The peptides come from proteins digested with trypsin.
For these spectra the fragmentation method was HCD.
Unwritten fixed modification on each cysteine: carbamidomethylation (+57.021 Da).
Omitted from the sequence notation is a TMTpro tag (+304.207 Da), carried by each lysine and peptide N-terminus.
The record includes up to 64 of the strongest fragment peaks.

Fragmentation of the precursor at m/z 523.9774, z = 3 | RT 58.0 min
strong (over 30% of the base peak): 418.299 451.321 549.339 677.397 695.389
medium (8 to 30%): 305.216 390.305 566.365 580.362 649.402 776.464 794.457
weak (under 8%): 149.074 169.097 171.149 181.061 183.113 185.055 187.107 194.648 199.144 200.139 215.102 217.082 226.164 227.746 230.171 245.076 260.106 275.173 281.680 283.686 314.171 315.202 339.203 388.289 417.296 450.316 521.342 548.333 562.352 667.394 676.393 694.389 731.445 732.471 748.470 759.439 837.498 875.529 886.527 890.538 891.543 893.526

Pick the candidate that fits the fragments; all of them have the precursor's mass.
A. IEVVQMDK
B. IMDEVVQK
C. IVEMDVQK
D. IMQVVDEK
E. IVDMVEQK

Best fit: D
Per candidate, the matched b and y ions number 3 for A, 4 for B, 3 for C, 11 for D and 3 for E.

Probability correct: 0.99
Peak labels: int(VV-CO) = 171.149, int(VD-CO) = 187.107, int(VV) = 199.144, int(VD) = 215.102, int(DE-CO) = 217.082, y1(2+) = 226.164, int(DE) = 245.076, int(MQ) = 260.106, y2-H2O(2+) = 281.680, whole tag = 305.216, int(VVD) = 314.171, a1 = 390.305, b1 = 418.299, y1 = 451.321, a2 = 521.342, b2 = 549.339, y2-H2O = 562.352, y2 = 580.362, a3 = 649.402, b3 = 677.397, y3 = 695.389, a4 = 748.470, b4-NH3 = 759.439, b4 = 776.464, y4 = 794.457, b5 = 875.529, y5 = 893.526